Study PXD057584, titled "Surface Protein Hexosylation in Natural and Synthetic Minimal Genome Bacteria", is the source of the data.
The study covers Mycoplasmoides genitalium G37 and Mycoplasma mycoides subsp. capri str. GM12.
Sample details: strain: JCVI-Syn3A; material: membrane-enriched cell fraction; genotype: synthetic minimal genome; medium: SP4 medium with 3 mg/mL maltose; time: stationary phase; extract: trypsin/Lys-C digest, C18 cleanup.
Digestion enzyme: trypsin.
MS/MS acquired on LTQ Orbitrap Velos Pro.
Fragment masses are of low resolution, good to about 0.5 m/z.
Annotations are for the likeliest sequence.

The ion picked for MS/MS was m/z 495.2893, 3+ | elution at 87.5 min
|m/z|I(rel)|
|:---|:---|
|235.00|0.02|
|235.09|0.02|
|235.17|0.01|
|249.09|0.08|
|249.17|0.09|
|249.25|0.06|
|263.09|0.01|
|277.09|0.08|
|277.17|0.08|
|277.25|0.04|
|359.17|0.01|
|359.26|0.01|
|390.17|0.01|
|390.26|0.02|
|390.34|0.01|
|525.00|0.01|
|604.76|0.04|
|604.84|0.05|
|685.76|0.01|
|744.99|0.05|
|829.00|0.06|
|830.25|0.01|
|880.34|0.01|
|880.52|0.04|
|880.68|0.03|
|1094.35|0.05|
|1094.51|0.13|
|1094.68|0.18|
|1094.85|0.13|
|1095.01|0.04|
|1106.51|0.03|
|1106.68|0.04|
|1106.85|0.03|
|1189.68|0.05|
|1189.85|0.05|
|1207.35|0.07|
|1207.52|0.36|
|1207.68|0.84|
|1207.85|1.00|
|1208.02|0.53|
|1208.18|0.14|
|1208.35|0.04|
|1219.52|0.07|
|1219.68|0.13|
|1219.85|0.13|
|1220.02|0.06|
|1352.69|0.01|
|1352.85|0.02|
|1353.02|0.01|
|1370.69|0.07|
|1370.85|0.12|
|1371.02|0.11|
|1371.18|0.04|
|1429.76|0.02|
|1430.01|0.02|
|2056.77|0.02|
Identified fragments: no ion series assigned
Proposed peptide: no confident match